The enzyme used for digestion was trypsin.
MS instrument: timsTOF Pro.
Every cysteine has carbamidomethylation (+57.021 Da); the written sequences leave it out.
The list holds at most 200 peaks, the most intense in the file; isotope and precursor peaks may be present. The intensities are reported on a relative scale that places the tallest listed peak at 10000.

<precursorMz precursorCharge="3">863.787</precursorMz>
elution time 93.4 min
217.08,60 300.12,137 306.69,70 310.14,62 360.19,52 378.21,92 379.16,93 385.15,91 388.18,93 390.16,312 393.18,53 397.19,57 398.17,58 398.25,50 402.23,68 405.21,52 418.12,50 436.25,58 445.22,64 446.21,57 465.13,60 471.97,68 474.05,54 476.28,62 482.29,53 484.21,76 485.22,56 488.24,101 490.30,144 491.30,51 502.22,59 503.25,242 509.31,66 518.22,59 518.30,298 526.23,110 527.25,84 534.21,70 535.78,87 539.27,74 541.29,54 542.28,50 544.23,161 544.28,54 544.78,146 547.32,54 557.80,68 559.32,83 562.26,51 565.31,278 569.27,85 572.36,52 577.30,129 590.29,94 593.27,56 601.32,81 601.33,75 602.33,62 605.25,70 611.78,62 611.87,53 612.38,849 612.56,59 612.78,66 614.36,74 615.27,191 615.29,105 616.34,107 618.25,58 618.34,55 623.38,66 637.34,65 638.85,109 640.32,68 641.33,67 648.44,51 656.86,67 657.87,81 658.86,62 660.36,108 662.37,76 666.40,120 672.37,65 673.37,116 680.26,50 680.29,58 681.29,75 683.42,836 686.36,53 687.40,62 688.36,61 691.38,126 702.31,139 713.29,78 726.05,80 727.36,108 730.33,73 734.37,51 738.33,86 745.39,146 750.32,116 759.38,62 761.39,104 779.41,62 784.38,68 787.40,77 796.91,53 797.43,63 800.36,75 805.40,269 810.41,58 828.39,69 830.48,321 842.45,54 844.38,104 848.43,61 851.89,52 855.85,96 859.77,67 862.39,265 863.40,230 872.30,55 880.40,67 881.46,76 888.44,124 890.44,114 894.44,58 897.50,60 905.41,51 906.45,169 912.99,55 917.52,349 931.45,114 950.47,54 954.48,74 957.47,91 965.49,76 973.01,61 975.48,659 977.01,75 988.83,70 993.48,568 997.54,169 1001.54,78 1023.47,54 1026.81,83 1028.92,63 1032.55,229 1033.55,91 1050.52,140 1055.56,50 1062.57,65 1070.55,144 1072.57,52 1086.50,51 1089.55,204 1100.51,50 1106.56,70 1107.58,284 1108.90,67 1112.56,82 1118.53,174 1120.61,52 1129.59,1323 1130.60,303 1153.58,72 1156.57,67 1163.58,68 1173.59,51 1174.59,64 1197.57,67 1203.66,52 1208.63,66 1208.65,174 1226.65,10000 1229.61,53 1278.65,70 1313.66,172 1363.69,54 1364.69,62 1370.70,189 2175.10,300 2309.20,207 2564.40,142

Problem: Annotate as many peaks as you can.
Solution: {"612.38": "y5", "306.69": "y5(2+)", "683.42": "y6 +A", "830.48": "y7 +F", "917.52": "y8 +S", "1032.55": "y9 +D", "1129.59": "y10 +P", "1226.65": "y11 +P", "1313.66": "y12 +S", "1370.70": "y13 +G", "842.45": "y16(2+) +SLL", "518.30": "b5", "805.40": "b8 +TAD", "906.45": "b9 +T", "993.48": "b10 +S", "1106.56": "b11 +L", "1363.69": "b14 +LGS", "666.40": "y6-NH3", "1112.56": "y10-NH3", "1208.65": "y11-H2O", "977.01": "y19-H2O(2+)", "1173.59": "y23-NH3(2+)", "1229.61": "y24-H2O(2+)", "601.33": "b6-H2O", "672.37": "b7-H2O", "787.40": "b8-H2O", "888.44": "b9-H2O", "975.48": "b10-H2O", "965.49": "a10", "217.08": "DT internal", "300.12": "PDS internal", "310.14": "PPD internal", "518.22": "PDSFA internal", "544.23": "PPDSF internal", "615.27": "PPDSFA internal", "1033.55": "y9 13C", "1130.60": "y10 13C", "1364.69": "b14 13C"}

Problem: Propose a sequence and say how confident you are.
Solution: LLSGFTADTSLLGSPPDSFAPLVQR
Confidence in the match: 0.99
Lower-ranked matches: n/a

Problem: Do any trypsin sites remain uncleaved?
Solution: There are none.

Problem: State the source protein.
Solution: Alpha-2-macroglobulin-like protein 1 (LOC113048797, A0A6P6K2M8, Carassius auratus), residues 1348 to 1372 (other genes whose proteins hold it: 14).